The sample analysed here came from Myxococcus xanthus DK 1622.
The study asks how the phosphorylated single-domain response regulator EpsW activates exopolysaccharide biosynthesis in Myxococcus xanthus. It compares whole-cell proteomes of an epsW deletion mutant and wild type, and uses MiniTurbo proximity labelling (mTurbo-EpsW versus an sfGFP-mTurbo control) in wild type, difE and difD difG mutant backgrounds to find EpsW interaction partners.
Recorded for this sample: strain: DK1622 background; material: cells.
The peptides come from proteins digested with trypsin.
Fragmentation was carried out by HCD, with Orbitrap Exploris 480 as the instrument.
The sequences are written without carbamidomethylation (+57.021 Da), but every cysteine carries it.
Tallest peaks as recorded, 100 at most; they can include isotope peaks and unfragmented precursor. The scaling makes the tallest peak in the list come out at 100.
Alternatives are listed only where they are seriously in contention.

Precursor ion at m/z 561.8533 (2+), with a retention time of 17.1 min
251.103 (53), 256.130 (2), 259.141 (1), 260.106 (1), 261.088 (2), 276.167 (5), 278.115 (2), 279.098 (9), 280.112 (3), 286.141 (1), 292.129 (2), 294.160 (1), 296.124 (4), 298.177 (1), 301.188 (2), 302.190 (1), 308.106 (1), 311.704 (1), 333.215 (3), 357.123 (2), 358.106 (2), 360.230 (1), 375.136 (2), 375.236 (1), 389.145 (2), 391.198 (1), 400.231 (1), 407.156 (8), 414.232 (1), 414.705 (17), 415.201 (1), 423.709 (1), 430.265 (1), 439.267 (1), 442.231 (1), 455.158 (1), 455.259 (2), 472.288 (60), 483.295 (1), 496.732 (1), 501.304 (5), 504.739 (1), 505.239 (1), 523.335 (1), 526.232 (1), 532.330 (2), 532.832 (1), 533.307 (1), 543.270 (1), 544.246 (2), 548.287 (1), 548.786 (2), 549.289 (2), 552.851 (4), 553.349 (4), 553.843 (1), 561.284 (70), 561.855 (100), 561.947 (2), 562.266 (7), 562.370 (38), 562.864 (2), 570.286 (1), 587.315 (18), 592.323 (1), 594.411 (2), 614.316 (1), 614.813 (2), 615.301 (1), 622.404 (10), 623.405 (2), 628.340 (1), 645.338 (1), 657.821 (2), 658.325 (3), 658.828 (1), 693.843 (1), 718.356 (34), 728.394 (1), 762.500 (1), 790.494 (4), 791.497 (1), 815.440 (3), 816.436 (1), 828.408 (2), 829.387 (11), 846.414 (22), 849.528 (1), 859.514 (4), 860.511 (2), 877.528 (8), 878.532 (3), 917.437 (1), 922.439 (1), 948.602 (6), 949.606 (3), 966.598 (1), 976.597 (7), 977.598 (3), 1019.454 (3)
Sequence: RPGVLVPASVK, probability 99%
Modified residues: none; Calculated monoisotopic mass: 1121.6921 Da; Error: -0.0 ppm; Protein match: Stringent starvation protein B (MXAN_2058, Q1DAN6); Neutral mass: 1121.692 Da
Ions assigned: 294.16: b3-NH3, 311.70: b6(2+), 333.22: y3, 360.23: b7(2+), 430.27: b9-H2O(2+), 439.27: b9(2+), 483.30: y5-H2O, 501.30: y5, 523.34: b5, 552.85: parent-H2O(2+), 553.35: parent-H2O(2+)+i, 561.86: parent(2+), 594.41: a6, 622.40: b6, 623.41: b6+i, 762.50: a8, 790.49: b8, 791.50: b8+i, 849.53: a9, 859.51: b9-H2O, 860.51: b9-H2O+i, 877.53: b9, 878.53: b9+i, 948.60: a10, 949.61: a10+i, 966.60: y10, 976.60: b10, 977.60: b10+i
Probably mixed in: DYQMDPVTR (2+, m/z 562.76): 276.17: y2, 279.10: b2, 375.24: y3, 407.16: b3, 472.29: y4, 587.32: y5, 718.36: y6, 846.41: y7